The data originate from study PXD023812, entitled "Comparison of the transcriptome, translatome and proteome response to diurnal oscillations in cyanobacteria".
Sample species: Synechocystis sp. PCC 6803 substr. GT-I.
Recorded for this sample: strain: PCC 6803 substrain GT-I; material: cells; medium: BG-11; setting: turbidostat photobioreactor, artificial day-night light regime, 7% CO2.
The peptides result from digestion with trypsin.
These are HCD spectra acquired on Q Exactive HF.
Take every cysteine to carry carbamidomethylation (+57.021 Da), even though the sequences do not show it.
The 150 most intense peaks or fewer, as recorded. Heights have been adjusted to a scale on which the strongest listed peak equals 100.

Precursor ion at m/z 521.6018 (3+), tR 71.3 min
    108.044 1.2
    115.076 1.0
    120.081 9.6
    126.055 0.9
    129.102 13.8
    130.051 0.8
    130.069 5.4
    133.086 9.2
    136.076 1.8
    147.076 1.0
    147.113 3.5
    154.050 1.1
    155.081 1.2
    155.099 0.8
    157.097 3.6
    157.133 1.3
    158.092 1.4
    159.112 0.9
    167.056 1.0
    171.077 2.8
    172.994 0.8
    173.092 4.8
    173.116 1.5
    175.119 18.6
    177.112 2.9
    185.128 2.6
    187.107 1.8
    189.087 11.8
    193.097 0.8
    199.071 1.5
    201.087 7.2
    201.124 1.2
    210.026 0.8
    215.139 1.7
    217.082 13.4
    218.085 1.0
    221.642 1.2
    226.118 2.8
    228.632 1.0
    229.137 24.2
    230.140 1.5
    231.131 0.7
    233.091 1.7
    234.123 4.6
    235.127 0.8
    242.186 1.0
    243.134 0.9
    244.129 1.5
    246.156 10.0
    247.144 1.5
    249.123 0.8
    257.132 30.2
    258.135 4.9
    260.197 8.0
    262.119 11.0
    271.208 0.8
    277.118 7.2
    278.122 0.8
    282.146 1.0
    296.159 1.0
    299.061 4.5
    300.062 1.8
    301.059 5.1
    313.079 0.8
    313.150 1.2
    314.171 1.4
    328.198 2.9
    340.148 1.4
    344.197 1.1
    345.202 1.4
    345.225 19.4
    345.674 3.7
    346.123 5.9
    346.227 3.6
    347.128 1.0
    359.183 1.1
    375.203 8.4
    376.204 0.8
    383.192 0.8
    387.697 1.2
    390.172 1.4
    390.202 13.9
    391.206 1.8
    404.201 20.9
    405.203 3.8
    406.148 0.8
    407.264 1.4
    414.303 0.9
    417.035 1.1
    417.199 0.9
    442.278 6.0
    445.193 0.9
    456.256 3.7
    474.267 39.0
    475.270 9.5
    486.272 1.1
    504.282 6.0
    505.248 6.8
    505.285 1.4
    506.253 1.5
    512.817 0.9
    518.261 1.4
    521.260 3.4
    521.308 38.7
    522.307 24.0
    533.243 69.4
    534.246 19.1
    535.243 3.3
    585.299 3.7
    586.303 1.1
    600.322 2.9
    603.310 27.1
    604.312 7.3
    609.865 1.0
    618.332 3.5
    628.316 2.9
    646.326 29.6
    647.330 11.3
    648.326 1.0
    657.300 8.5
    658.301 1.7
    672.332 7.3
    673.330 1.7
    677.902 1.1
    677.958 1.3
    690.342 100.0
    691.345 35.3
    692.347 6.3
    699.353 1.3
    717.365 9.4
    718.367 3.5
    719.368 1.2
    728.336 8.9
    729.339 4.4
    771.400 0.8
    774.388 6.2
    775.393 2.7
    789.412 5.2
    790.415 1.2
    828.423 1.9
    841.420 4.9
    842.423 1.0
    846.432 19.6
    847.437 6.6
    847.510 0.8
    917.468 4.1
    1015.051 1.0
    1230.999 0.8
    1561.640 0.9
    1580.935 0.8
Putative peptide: [Delta:H(2)C(2)]-VMFELAGVSEEVAR - 0.90
PTMs: an acetaldehyde adduct on the N-terminus; Calculated mass: 1561.7810 Da; Bond coverage: 12 of 13; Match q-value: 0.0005; Species: Synechocystis sp.; Precursor neutral mass: 1561.784 Da
Matched peaks: 175.119 (y_1); 246.156 (y_2); 345.225 (y_3); 173.116 (y_3 2+); 474.267 (y_4); 603.310 (y_5); 690.342 (y_6); 345.674 (y_6 2+); 789.412 (y_7); 846.432 (y_8); 917.468 (y_9); 257.132 (b_2); 404.201 (b_3); 533.243 (b_4); 646.326 (b_5); 717.365 (b_6); 774.388 (b_7); 158.092 (y_1-NH3); 328.198 (y_3-NH3); 456.256 (y_4-H2O); 228.632 (y_4-H2O 2+); 585.299 (y_5-H2O); 672.332 (y_6-H2O); 771.400 (y_7-H2O); 828.423 (y_8-H2O); 628.316 (b_5-H2O); 699.353 (b_6-H2O); 229.137 (a_2); 505.248 (a_4); 618.332 (a_5); 129.102 (int. GV-CO); 157.097 (int. GV); 157.133 (int. LA-CO); 159.112 (int. VS-CO); 185.128 (int. LA); 187.107 (int. VS); 189.087 (int. SE-CO); 199.071 (int. SE-H2O); 215.139 (int. EL-CO); 217.082 (int. SE); 226.118 (int. GVS-H2O); 243.134 (int. EL); 244.129 (int. GVS); 249.123 (int. FE-CO); 277.118 (int. FE); 296.159 (int. ELA-H2O); 314.171 (int. ELA); 346.123 (int. SEE); 390.202 (int. FEL); 445.193 (int. VSEE); 120.081 (F immonium); 218.085 (int. SE M+1); 230.140 (a_2 M+1); 258.135 (b_2 M+1); 278.122 (int. FE M+1); 346.227 (y_3 M+1); 347.128 (int. SEE M+1); 391.206 (int. FEL M+1); 405.203 (b_3 M+1); 475.270 (y_4 M+1); 506.253 (a_4 M+1); 534.246 (b_4 M+1); 586.303 (y_5-H2O M+1); 604.312 (y_5 M+1); 647.330 (b_5 M+1); 673.330 (y_6-H2O M+1); 691.345 (y_6 M+1); 692.347 (y_6 M+2); 718.367 (b_6 M+1); 719.368 (b_6 M+2); 775.393 (b_7 M+1); 790.415 (y_7 M+1); 847.437 (y_8 M+1)